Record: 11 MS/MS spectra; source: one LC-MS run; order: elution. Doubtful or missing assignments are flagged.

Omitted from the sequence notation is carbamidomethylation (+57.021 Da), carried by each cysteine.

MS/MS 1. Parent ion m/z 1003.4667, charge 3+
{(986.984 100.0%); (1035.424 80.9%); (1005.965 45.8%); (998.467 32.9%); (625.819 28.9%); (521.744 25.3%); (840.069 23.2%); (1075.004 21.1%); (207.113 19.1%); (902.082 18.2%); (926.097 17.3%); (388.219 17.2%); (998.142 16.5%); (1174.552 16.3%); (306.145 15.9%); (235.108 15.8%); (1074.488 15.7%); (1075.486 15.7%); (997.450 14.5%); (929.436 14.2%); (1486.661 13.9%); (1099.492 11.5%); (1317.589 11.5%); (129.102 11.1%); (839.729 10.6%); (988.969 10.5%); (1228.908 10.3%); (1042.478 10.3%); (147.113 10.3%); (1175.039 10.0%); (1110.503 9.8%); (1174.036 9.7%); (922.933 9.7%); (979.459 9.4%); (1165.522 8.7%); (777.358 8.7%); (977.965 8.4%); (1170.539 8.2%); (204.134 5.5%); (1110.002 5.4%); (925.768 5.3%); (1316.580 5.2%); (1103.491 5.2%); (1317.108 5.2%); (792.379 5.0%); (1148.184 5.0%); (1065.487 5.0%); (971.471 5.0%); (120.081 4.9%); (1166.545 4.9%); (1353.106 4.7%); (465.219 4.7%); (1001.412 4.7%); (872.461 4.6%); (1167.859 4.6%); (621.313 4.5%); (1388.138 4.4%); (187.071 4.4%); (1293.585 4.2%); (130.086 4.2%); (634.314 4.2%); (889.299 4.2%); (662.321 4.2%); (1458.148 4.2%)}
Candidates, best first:
1. SFAAN(deam)GIQAHPESSTGSDARTTAESQTTGK | 0.90
Peak labels:
imm(F): 120.081
y1-H2O: 129.102
y1-NH3: 130.086
y1: 147.113
y2: 204.134
a2: 207.113
b2: 235.108
b3: 306.145
y4-H2O: 388.219
y6: 621.313
y12++: 625.819
a7: 634.314
b7: 662.321
precursor-H2O+++: 997.450
b10: 998.467
y20++: 1005.965
y21-H2O++: 1065.487
y21++: 1074.488
y22++: 1110.002
y22++ isotope: 1110.503
y23-NH3++: 1165.522
y23++: 1174.036
b13-H2O: 1293.585

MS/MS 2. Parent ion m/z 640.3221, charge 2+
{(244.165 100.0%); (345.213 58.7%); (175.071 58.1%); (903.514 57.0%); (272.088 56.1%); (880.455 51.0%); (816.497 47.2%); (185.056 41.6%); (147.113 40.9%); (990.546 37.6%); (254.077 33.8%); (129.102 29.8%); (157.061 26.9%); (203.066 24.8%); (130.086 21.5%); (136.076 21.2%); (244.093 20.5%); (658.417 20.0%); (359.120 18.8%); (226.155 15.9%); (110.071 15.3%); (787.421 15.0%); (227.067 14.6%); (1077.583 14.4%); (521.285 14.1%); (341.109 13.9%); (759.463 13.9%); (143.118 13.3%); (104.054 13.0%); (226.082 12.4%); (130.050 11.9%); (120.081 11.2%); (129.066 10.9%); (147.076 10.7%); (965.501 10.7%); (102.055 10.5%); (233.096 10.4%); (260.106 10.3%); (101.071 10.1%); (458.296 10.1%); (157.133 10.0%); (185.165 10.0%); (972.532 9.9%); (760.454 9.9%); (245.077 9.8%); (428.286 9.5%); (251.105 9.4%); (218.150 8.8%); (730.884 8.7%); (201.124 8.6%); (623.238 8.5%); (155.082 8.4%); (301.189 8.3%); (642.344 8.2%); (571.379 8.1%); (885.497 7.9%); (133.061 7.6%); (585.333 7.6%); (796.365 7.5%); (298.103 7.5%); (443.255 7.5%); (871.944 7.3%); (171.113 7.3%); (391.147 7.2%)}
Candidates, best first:
1. N(deam)SSSSGTSLLTPK | 0.99
Peak labels:
y1-H2O: 129.102
y1-NH3: 130.086
y1: 147.113
a2: 175.071
b2-H2O: 185.056
int. SL: 201.124
b2: 203.066
y2-H2O: 226.155
y2: 244.165
b3-H2O: 272.088
y3: 345.213
b4-H2O: 359.120
y9-H2O++: 443.255
y4: 458.296
y5: 571.379
y6: 658.417
y7: 759.463
y9-H2O: 885.497
y9: 903.514
y10-H2O: 972.532
y10: 990.546
y11: 1077.583

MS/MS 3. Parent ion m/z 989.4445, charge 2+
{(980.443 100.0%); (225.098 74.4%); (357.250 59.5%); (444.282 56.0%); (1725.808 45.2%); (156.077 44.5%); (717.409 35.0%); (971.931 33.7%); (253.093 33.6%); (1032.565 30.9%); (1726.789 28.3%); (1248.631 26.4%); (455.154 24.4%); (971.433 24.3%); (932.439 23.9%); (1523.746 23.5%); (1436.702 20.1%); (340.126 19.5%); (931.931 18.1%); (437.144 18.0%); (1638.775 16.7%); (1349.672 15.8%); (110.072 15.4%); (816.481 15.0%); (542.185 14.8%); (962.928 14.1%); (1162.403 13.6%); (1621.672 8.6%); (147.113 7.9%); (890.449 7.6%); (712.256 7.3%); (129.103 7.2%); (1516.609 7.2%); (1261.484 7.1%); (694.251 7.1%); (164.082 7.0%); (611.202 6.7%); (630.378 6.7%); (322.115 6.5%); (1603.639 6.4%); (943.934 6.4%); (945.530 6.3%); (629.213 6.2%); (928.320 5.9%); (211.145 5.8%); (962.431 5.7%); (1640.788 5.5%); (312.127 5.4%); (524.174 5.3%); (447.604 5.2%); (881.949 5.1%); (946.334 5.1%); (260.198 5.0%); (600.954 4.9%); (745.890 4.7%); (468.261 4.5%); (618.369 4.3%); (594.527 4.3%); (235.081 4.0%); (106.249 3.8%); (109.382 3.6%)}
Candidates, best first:
1. N(deam)HSDSSTSESEVSSVSPLK | 0.99
Peak labels:
imm(H): 110.072
y1-H2O: 129.103
y1: 147.113
int. PL: 211.145
a2: 225.098
b2-H2O: 235.081
b2: 253.093
y2: 260.198
a3: 312.127
b3-H2O: 322.115
b3: 340.126
y3: 357.250
b4-H2O: 437.144
y4: 444.282
b4: 455.154
b5-H2O: 524.174
b5: 542.185
b6-H2O: 611.202
b6: 629.213
y6: 630.378
b7-H2O: 712.256
y7: 717.409
y8: 816.481
b9-H2O: 928.320
y18++: 931.931
y18++ isotope: 932.439
y9: 945.530
b9: 946.334
precursor-H2O++: 980.443
y10: 1032.565
b11: 1162.403
y12: 1248.631
b12: 1261.484
y13: 1349.672
y14: 1436.702
b15-H2O: 1516.609
y15: 1523.746
b16-H2O: 1603.639
b16: 1621.672
y16: 1638.775
y17: 1725.808

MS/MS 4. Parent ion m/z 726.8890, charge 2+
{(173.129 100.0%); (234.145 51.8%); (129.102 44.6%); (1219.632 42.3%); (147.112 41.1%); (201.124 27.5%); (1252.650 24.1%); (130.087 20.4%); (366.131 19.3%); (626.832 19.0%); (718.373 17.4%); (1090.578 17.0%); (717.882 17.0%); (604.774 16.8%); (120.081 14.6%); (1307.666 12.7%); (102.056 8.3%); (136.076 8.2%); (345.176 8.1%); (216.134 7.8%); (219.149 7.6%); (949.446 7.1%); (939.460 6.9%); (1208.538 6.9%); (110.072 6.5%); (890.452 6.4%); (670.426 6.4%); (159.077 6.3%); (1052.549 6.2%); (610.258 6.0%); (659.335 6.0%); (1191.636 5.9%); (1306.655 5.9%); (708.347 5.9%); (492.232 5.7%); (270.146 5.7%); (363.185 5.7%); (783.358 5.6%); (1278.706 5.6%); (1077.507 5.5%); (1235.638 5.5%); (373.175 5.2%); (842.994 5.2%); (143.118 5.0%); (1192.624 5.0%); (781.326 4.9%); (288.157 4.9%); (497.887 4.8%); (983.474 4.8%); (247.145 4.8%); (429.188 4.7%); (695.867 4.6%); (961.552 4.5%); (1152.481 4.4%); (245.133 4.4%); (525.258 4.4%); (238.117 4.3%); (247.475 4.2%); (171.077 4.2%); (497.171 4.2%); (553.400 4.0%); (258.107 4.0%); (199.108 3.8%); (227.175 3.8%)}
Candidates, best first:
1. SISLLRYQEESK | 0.99
Peak labels:
imm(E): 102.056
y1-H2O: 129.102
y1-NH3: 130.087
imm(Y): 136.076
y1: 147.112
a2: 173.129
b2: 201.124
y2-H2O: 216.134
int. LL: 227.175
y2: 234.145
int. QE: 258.107
b3-H2O: 270.146
b3: 288.157
y3-H2O: 345.176
y3: 363.185
y4: 492.232
y10++: 626.832
b6: 670.426
precursor-H2O++: 717.882
precursor-NH3++: 718.373
y6: 783.358
y7: 939.460
b8: 961.552
y8: 1052.549
b9: 1090.578
a10: 1191.636
b10: 1219.632
y10-NH3: 1235.638
y10: 1252.650
b11: 1306.655

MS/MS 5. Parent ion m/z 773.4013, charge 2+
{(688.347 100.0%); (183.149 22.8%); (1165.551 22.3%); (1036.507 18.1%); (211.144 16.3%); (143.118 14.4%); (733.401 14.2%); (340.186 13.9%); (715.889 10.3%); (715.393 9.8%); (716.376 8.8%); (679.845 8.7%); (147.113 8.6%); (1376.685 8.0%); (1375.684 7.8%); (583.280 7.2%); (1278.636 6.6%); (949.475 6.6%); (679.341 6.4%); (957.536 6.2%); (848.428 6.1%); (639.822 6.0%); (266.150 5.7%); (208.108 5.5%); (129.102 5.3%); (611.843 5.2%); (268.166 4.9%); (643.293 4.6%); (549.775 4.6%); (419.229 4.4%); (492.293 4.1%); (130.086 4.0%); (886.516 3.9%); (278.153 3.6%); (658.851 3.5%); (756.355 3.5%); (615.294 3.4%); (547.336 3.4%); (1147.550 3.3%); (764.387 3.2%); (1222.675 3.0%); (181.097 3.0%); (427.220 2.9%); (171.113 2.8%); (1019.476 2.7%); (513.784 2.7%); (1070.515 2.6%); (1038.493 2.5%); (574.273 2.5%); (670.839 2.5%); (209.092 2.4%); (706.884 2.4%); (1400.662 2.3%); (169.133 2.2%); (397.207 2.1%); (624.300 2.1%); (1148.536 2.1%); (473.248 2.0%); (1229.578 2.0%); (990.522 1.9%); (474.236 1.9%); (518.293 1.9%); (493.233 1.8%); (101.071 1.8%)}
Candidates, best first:
1. GIPLESTDGERLMK | 0.99
Peak labels:
y1-H2O: 129.102
y1-NH3: 130.086
a2: 143.118
y1: 147.113
b2: 171.113
int. IP-CO: 183.149
int. IP: 211.144
b3: 268.166
y2: 278.153
int. PLE: 340.186
int. PLES: 427.220
y4: 547.336
y10-H2O++: 574.273
y10++: 583.280
y11++: 639.822
int. PLESTD: 643.293
y12-H2O++: 679.341
y12-H2O++ isotope: 679.845
y12++: 688.347
y6-H2O: 715.393
y6-NH3: 716.376
y6: 733.401
precursor-H2O++: 764.387
y7: 848.428
y8: 949.475
y9-NH3: 1019.476
y9: 1036.507
y10-H2O: 1147.550
y10: 1165.551
y11: 1278.636
y12: 1375.684
y12 isotope: 1376.685

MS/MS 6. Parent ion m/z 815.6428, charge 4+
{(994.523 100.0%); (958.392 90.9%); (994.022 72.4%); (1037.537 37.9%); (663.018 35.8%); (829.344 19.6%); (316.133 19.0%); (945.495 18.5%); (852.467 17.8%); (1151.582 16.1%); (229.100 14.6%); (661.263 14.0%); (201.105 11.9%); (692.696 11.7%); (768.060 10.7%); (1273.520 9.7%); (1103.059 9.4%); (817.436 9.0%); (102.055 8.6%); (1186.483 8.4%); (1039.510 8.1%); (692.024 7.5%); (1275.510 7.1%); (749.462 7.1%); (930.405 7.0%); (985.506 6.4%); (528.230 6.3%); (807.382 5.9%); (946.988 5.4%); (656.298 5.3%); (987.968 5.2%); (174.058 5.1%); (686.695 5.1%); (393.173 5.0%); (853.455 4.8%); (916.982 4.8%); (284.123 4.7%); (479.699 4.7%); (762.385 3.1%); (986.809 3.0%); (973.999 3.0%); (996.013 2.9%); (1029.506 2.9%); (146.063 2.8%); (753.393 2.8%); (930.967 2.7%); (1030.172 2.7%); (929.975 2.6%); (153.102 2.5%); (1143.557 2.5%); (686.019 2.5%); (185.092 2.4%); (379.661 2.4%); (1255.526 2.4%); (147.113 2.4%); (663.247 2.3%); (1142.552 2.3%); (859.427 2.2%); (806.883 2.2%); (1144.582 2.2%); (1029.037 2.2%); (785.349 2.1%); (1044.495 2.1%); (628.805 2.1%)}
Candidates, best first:
1. (carb)-MESRDPAQPMSPGEATQSGARPADRYGLLK | 0.90
Peak labels:
imm(E): 102.055
y1: 147.113
int. SP: 185.092
int. PM-CO: 201.105
int. PM: 229.100
int. DPA: 284.123
int. PMS: 316.133
b8++: 479.699
b9++: 528.230
y19+++: 663.018
y20+++: 692.024
y6: 749.462
y22+++: 768.060
y16++: 852.467
y17++: 916.982
a8: 930.405
y18++: 945.495
b8: 958.392
y19-NH3++: 985.506
y19++: 994.022
y19++ isotope: 994.523
y20-NH3++: 1029.037
y20++: 1037.537
y21++: 1103.059
y22++: 1151.582
b10: 1186.483
b11-H2O: 1255.526
b11: 1273.520

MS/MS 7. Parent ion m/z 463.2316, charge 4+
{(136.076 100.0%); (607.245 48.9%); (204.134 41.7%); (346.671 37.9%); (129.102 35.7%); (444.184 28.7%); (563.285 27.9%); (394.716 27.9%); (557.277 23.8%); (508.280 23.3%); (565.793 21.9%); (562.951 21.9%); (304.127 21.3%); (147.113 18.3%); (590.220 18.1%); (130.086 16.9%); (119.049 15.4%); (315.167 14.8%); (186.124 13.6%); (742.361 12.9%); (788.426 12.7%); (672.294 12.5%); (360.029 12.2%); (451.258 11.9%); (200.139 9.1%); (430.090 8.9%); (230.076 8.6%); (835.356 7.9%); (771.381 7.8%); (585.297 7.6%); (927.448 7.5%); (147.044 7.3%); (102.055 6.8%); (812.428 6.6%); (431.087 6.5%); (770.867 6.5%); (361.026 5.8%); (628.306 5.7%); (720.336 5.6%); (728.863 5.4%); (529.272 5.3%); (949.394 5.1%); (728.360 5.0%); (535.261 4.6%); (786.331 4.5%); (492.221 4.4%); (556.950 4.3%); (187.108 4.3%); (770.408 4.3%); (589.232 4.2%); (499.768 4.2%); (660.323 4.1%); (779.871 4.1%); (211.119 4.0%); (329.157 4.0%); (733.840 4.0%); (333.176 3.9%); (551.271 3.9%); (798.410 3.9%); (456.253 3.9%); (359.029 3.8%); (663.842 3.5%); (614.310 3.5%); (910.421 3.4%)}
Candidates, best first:
1. YGRDDIDNIAREVEGK | 0.99
Peak labels:
imm(E): 102.055
y1-H2O: 129.102
y1-NH3: 130.086
imm(Y): 136.076
y1: 147.113
y2-H2O: 186.124
y2-NH3: 187.108
y2: 204.134
int. DN: 230.076
b5++: 304.127
y3-H2O: 315.167
int. GRD: 329.157
y3: 333.176
y7++: 394.716
int. GRDD: 444.184
y8++: 451.258
int. AREV: 456.253
b4: 492.221
y9-NH3++: 499.768
y9++: 508.280
y10-NH3++: 557.277
y15+++: 562.951
y15+++ isotope: 563.285
y10++: 565.793
b5-H2O: 589.232
b5-NH3: 590.220
b5: 607.245
b6: 720.336
y13-H2O++: 728.360
y13-H2O++ isotope: 728.863
y7-H2O: 770.408
y7: 788.426
b7: 835.356
b8: 949.394

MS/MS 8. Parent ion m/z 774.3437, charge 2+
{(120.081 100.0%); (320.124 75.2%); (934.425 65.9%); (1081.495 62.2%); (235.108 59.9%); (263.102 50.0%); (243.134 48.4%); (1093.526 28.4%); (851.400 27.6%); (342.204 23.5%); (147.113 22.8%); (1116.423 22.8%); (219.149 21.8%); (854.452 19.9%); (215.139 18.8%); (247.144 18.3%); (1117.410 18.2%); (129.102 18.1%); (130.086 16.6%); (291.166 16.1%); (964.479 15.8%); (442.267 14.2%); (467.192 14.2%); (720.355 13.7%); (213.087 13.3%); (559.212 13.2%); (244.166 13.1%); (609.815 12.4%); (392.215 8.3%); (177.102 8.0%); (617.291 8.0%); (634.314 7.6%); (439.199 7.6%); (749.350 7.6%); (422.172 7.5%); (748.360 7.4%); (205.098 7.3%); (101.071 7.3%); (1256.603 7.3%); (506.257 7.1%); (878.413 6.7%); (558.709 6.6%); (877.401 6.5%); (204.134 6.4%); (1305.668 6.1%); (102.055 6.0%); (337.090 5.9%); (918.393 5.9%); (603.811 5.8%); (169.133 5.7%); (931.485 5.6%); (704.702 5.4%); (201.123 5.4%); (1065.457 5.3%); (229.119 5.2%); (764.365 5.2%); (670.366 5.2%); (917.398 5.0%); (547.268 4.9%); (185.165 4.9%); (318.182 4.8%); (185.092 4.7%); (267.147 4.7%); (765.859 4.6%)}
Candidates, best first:
1. DFGFFGQN(deam)QNTGSK | 0.55
2. DFGFFGQ(deam)NQNTGSK | 0.45
The fragments leave the site open.
Peak labels (best match):
imm(Q): 101.071
imm(F): 120.081
y1-H2O: 129.102
y1-NH3: 130.086
y1: 147.113
int. FG-CO: 177.102
int. FG: 205.098
a2: 235.108
b2: 263.102
y3: 291.166
b3: 320.124
y4: 392.215
y8++: 439.199
b4: 467.192
y5: 506.257
y6-NH3: 617.291
y6: 634.314
y7: 749.350
y8: 877.401
y9-NH3: 917.398
y9: 934.425
y10: 1081.495

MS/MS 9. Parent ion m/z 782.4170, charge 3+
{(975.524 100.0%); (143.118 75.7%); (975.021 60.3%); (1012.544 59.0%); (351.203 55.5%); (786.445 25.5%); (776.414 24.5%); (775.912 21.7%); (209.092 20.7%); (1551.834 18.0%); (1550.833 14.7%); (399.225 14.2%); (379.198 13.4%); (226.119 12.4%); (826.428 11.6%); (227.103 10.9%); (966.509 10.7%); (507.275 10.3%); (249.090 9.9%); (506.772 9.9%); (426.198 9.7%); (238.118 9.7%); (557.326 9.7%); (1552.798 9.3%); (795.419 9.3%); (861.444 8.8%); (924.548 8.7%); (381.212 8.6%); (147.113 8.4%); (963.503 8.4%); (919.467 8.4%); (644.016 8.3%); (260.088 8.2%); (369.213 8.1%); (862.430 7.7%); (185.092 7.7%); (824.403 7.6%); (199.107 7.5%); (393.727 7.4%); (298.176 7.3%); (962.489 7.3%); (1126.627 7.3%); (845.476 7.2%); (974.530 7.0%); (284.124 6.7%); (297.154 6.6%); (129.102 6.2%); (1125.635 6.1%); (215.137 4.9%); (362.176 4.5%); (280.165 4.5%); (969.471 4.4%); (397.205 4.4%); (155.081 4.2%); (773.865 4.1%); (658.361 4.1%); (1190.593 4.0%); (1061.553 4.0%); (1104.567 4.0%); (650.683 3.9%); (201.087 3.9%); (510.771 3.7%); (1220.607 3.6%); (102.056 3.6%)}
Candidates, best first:
1. EPGIPSLTPQAELPEPAVRSEK | 0.90
Peak labels:
a1: 102.056
y1-H2O: 129.102
y1: 147.113
a2: 199.107
b2-H2O: 209.092
b2: 227.103
int. IPS-H2O: 280.165
b3: 284.124
int. PQA: 297.154
int. IPS: 298.176
a4: 369.213
b4-H2O: 379.198
y7++: 393.727
b4: 397.205
int. PSLT: 399.225
int. PQAE: 426.198
y9++: 506.772
y9++ isotope: 507.275
y14++: 775.912
precursor-H2O+++: 776.414
y7: 786.445
b8: 795.419
y15++: 826.428
y18-NH3++: 966.509
y18++: 975.021
y18++ isotope: 975.524
y9: 1012.544
y10: 1125.635
b12: 1220.607
y14: 1550.833
y14 isotope: 1551.834

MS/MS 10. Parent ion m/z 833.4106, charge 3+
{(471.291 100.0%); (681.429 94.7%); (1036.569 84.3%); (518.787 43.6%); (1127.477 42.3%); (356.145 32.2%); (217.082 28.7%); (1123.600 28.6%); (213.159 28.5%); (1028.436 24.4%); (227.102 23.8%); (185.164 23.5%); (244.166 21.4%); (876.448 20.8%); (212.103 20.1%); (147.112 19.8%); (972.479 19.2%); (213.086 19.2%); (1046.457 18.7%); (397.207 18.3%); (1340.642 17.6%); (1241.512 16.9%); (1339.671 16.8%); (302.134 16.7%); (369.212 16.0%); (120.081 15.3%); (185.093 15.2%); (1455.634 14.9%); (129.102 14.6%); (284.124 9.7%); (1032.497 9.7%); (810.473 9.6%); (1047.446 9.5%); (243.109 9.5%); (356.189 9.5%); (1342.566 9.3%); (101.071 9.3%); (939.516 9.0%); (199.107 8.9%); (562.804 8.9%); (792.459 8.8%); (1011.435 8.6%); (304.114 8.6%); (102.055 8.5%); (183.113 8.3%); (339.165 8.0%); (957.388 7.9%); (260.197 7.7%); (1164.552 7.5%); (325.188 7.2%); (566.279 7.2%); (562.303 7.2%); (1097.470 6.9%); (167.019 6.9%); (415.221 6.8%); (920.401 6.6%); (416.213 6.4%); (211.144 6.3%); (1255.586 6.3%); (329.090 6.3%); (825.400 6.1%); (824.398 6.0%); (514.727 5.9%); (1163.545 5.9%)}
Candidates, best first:
1. ETAIQTEDSAISESPEEPLPNLK | 0.99
Peak labels:
imm(Q): 101.071
a1: 102.055
y1-H2O: 129.102
y1: 147.112
int. SP: 185.093
int. PE-CO: 199.107
int. PL: 211.144
int. PN: 212.103
b2-H2O: 213.086
int. SE: 217.082
int. PE: 227.102
y2: 260.197
b3-H2O: 284.124
b3: 302.134
int. SES: 304.114
int. LPN: 325.188
int. PEE: 356.145
b4-H2O: 397.207
b4: 415.221
y4: 471.291
y9++: 518.787
y10++: 562.303
y10++ isotope: 562.804
int. PEEPL: 566.279
y6: 681.429
y7-H2O: 792.459
y7: 810.473
y8: 939.516
y9: 1036.569
b10: 1046.457
y10: 1123.600
y12: 1339.671

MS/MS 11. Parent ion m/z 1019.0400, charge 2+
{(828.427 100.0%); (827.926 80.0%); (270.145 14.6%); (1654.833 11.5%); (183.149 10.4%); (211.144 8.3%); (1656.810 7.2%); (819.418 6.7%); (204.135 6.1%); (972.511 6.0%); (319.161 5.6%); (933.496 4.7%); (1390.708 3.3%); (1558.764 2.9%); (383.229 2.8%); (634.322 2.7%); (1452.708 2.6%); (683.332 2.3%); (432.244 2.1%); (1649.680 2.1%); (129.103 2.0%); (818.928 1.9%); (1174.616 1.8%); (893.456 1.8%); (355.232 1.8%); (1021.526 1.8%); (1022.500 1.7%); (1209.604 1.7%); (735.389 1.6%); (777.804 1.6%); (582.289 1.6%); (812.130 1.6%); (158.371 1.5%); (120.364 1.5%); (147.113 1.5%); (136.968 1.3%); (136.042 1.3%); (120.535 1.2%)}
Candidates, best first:
1. TAPLPPASQTTPLQMALN(deam)GK | 0.90
Peak labels:
y1-H2O: 129.103
y1: 147.113
int. PL-CO: 183.149
y2: 204.135
int. PL: 211.144
b3: 270.145
y3: 319.161
a4: 355.232
b4: 383.229
y4: 432.244
int. PPASQT: 582.289
y6: 634.322
y16-H2O++: 818.928
y16-NH3++: 819.418
y16++: 827.926
y16++ isotope: 828.427
y9: 972.511
y11: 1174.616
y16: 1654.833

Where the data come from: Species sampled: Homo sapiens. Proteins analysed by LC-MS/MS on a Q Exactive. Sample conditions: method: Q Exactive, LC-MS/MS. The sample was digested using trypsin. Fragmentation was done with HCD.